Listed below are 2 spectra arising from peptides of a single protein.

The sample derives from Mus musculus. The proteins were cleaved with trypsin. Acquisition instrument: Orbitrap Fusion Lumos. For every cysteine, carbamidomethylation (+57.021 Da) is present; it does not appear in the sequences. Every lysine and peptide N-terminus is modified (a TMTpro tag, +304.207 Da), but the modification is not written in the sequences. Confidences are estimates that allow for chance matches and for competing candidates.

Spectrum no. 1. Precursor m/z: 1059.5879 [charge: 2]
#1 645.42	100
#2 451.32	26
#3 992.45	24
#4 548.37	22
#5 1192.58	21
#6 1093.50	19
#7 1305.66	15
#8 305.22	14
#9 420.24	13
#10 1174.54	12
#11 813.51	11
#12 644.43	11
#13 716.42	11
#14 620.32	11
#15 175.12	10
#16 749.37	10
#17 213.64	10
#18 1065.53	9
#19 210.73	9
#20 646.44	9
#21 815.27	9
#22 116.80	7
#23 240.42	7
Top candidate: DAEEQDTVLPAPPK, probability 0.99
Peak identities: 305.22 whole tag; 420.24 b1; 451.32 y1; 548.37 y2; 620.32 b3; 645.42 y3; 749.37 b4; 813.51 y5; 992.45 b6; 1093.50 b7; 1174.54 b8-H2O; 1192.58 b8; 1305.66 b9

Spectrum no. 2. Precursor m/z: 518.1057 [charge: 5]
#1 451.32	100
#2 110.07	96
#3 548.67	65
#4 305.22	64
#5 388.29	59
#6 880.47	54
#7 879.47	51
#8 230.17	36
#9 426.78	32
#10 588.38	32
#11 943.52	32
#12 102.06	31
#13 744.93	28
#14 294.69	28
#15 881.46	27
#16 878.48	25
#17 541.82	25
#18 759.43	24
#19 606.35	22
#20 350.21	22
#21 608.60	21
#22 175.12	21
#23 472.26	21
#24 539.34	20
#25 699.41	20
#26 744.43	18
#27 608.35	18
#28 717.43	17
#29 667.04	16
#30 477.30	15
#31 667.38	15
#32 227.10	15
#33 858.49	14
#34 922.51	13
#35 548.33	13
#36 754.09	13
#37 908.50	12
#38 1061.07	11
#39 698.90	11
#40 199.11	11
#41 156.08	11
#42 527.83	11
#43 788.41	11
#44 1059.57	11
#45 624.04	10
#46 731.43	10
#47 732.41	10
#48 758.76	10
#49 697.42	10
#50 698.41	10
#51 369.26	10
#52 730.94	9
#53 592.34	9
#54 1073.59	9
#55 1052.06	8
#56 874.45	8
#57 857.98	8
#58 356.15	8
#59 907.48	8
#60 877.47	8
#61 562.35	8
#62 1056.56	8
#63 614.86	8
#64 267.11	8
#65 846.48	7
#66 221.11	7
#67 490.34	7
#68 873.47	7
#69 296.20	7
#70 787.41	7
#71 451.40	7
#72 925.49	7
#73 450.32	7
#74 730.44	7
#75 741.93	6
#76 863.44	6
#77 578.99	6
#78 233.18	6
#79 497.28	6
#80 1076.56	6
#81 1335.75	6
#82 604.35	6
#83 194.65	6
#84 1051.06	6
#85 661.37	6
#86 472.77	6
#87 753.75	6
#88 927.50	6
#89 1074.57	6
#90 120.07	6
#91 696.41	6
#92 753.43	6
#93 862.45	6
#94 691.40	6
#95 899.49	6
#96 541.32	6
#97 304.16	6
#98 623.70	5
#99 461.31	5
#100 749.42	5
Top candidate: KDTEEKPEEHK, probability 0.99
Peak identities: 102.06 imm. E; 110.07 imm. H; 294.69 y2^2; 305.22 whole tag; 350.21 y3-H2O^2; 356.15 internal PEE; 369.26 b1^2; 426.78 b2^2; 451.32 y1; 472.26 y5^2; 477.30 b3^2; 541.82 b4^2; 548.67 b6^3; 578.99 y9^3; 588.38 y2; 606.35 b5^2; 624.04 b8^3; 667.04 b9^3; 691.40 internal EEK; 699.41 y3-H2O; 717.43 y3; 744.43 y7-NH3^2; 744.93 y7-NH3^2 iso1; 846.48 y4; 925.49 y10^2; 943.52 y5; 1059.57 b10-H2O^2

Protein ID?
Centriole, cilia and spindle-associated protein (Ccsap, Q8QZT2).

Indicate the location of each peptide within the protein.
DAEEQDTVLPAPPK (96-109), KDTEEKPEEHK (110-120).

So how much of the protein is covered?
10% of the sequence (25 out of 252 residues).